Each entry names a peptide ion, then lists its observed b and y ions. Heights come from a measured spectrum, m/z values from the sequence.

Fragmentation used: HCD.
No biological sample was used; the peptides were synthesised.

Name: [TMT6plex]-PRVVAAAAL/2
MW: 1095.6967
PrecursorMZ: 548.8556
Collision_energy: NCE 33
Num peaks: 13
132.1019 18 y1
203.1390 26 y2
274.1761 2 y3
341.2341 3 b4^2
376.7527 7 b5^2
412.2712 28 b6^2
447.7898 93 b7^2
483.3083 100 b8^2
681.4609 2 b4
752.4980 5 b5
823.5352 13 b6
894.5723 23 b7
965.6094 11 b8

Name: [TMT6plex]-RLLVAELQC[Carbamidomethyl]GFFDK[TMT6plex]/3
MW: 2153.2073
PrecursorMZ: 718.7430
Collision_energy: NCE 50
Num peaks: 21
193.6393 18 b1^2
250.1813 10 b2^2
306.7234 23 b3^2
356.2576 25 b4^2
376.2757 100 y1
386.2713 31 b1
391.7761 33 b5^2
456.2974 52 b6^2
491.3027 38 y2
499.3554 14 b2
512.8395 7 b7^2
576.8687 6 b8^2
612.4395 30 b3
638.3711 28 y3
711.5079 28 b4
782.5450 30 b5
785.4395 5 y4
842.4610 6 y5
911.5876 65 b6
1024.6716 6 b7
1152.7302 2 b8

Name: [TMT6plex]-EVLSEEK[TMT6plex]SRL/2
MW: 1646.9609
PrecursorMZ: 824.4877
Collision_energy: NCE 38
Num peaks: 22
288.2030 5 y2
359.2128 100 b1
375.2350 8 y3
431.2714 6 y5^2
458.2812 64 b2
539.3087 3 y7^2
571.3653 31 b3
595.8508 3 y8^2
637.3738 6 b7^2
645.3849 21 y9^2
658.3973 12 b4
680.8898 6 b8^2
732.4929 22 y4
758.9404 38 b9^2
787.4399 17 b5
861.5355 21 y5
916.4825 13 b6
990.5781 7 y6
1077.6101 35 y7
1190.6942 31 y8
1273.7404 4 b7
1289.7626 35 y9

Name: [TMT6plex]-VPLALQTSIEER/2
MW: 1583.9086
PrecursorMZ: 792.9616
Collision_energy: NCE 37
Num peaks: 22
175.1190 21 y1
304.1616 23 y2
329.2386 84 b1
426.2914 4 b2
433.2041 3 y3
539.3754 6 b3
546.2882 3 y4
610.4125 14 b4
628.8459 3 y11^2
633.3203 5 y5
723.4966 8 b5
734.3679 7 y6
851.5552 5 b6
862.4265 8 y7
952.6029 2 b7
975.5106 8 y8
1039.6349 3 b8
1046.5476 12 y9
1159.6317 6 y10
1256.6844 100 y11
1281.7616 2 b10
1410.8042 2 b11

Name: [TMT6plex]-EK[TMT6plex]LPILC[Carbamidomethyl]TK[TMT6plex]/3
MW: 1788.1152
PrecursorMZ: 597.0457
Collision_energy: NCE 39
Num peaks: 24
319.1807 4 y3^2
358.7390 50 b2^2
359.2128 11 b1
375.7227 2 y4^2
376.2757 30 y1
415.2810 100 b3^2
463.8074 44 b4^2
477.3234 42 y2
480.7911 5 y6^2
520.3494 95 b5^2
576.8915 41 b6^2
637.3541 75 y3
656.9068 13 b7^2
707.4306 4 b8^2
715.9621 9 y8^2
716.4707 26 b2
750.4381 61 y4
829.5547 17 b3
863.5222 8 y5
926.6075 2 b4
960.5750 39 y6
1039.6915 6 b5
1073.6591 5 y7
1152.7756 4 b6

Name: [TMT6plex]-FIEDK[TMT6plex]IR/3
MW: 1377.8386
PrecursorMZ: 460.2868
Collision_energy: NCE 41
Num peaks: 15
175.1190 100 y1
288.2030 10 y2
323.2341 58 y3^2
377.2386 64 b1
380.7476 17 y4^2
445.2689 5 y5^2
490.3227 43 b2
501.8109 14 y6^2
546.3287 33 b5^2
619.3653 24 b3
645.4609 5 y3
734.3922 71 b4
760.4879 4 y4
889.5305 11 y5
1002.6145 9 y6

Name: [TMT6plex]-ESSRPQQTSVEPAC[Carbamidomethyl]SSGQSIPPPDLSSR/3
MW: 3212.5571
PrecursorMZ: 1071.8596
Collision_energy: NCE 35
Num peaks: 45
175.1190 3 y1
262.1510 1 y2
337.6770 2 y6^2
349.1830 2 y3
359.2128 4 b1
386.2034 14 y7^2
434.7298 14 y8^2
446.2448 1 b2
462.2671 28 y4
577.2940 1 y5
615.8174 5 b9^2
665.3516 7 b10^2
674.3468 11 y6
689.3780 3 b4
729.8729 26 b11^2
771.3995 19 y7
778.3993 4 b12^2
813.9179 5 b13^2
868.4523 100 y8
878.4202 1 y17^2
893.9332 7 b14^2
914.4893 1 b6
937.4492 3 b15^2
980.9652 4 b16^2
981.5364 8 y9
1009.4760 5 b17^2
1042.5479 1 b7
1068.5684 11 y10
1073.5052 18 b18^2
1086.5155 1 y21^2
1117.0212 21 b19^2
1143.5956 2 b8
1150.5448 1 y22^2
1173.5634 10 b20^2
1222.0897 2 b21^2
1230.6276 2 b9
1253.6484 5 y12
1329.6960 5 b10
1340.6804 4 y13
1376.6559 1 b24^2
1427.7125 3 y14
1458.7386 15 b11
1587.7432 2 y15
1626.8285 1 b13
1755.8330 3 y17

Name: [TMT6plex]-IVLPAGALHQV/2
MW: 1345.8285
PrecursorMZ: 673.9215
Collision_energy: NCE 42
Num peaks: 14
118.0863 1 y1
246.1448 6 y2
343.2543 41 b1
383.2037 16 y3
442.3227 67 b2
551.3527 2 b9^2
555.4067 100 b3
615.3820 1 b10^2
652.4595 3 b4
723.4966 8 b5
780.5181 34 b6
792.4363 2 y8
851.5552 53 b7
964.6393 22 b8

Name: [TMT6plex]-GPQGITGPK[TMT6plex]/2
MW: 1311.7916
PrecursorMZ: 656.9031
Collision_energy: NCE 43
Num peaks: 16
287.1917 75 b1
316.2025 7 y4^2
376.2757 31 y1
384.2444 8 b2
473.3285 79 y2
512.3030 38 b3
530.3500 86 y3
569.3245 94 b4
631.3976 100 y4
682.4086 48 b5
744.4817 10 y5
783.4562 27 b6
801.5032 27 y6
840.4777 22 b7
929.5618 4 y7
1026.6145 18 y8

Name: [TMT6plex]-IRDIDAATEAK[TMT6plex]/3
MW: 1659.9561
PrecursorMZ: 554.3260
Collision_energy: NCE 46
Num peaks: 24
250.1813 11 b2^2
307.6948 62 b3^2
343.2543 15 b1
364.2368 5 b4^2
376.2757 42 y1
421.7503 100 b5^2
447.3128 52 y2
457.2689 15 b6^2
492.7874 8 b7^2
499.3554 5 b2
543.3113 2 b8^2
576.3555 22 y3
607.8326 2 b9^2
614.3823 13 b3
677.4031 16 y4
727.4664 5 b4
748.4402 6 y5
819.4774 7 y6
842.4933 37 b5
913.5305 9 b6
934.5043 1 y7
984.5676 4 b7
1085.6152 1 b8
1214.6578 2 b9

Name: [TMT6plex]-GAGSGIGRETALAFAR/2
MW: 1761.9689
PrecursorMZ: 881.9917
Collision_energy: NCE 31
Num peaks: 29
175.1190 100 y1
246.1561 13 y2
287.1917 8 b1
358.2288 10 b2
393.2245 7 y3
415.2502 5 b3
464.2616 8 y4
502.2823 5 b4
507.7801 3 b9^2
559.3038 6 b5
577.3456 4 y5
593.8225 5 b11^2
631.3542 9 y12^2
648.3828 7 y6
650.3646 14 b12^2
672.3878 12 b6
674.8702 4 y13^2
685.8831 26 b13^2
703.3810 7 y14^2
729.4092 4 b7
738.8995 9 y15^2
749.4304 25 y7
759.4173 36 b14^2
794.9359 48 b15^2
878.4730 15 y8
885.5104 9 b8
1014.5530 11 b9
1370.7589 3 b13
1588.8645 11 b15

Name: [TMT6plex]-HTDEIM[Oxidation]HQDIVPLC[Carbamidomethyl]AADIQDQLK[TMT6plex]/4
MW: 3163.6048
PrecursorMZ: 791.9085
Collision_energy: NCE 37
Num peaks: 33
367.2291 3 b1
376.2757 84 y1
430.7556 1 y5^2
451.5416 3 b9^3
486.7365 2 b6^2
489.2363 3 b10^3
489.3598 43 y2
522.2591 1 b11^3
554.6100 2 b12^3
555.2660 8 b7^2
583.3038 10 b3
617.4184 34 y3
619.2953 16 b8^2
676.8088 95 b9^2
712.3463 6 b4
732.4453 49 y4
733.3508 68 b10^2
752.4056 2 y11^2
782.8850 100 b11^2
825.4304 9 b5
831.4114 5 b12^2
860.5039 32 y5
887.9534 8 b13^2
972.4658 9 b6
973.5880 4 y6
1088.6149 6 y7
1096.5193 6 b17^2
1109.5247 7 b7
1159.6520 2 y8
1237.5833 2 b8
1352.6102 3 b9
1465.6943 3 b10
1564.7627 8 b11

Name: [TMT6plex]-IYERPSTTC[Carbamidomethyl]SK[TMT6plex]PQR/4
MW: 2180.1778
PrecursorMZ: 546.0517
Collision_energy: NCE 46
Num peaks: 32
175.1190 100 y1
303.1775 5 y2
343.2543 93 b1
379.2477 4 y4^2
396.2343 22 b4^2
400.2303 53 y3
422.7637 5 y5^2
444.7607 2 b5^2
488.2767 5 b6^2
502.7791 11 y6^2
506.3176 64 b2
516.2822 6 y11^3
538.8005 7 b7^2
553.3029 17 y7^2
559.2964 2 y12^3
589.3243 8 b8^2
594.6589 6 b11^3
603.8267 13 y8^2
613.6509 4 y13^3
635.3602 48 b3
647.3428 23 y9^2
669.3397 9 b9^2
669.6960 6 b13^3
695.8691 32 y10^2
712.8557 7 b10^2
844.5202 4 y5
919.9727 3 y13^2
1004.5508 5 y6
1105.5985 4 y7
1206.6462 3 y8
1293.6782 3 y9
1424.7041 4 b10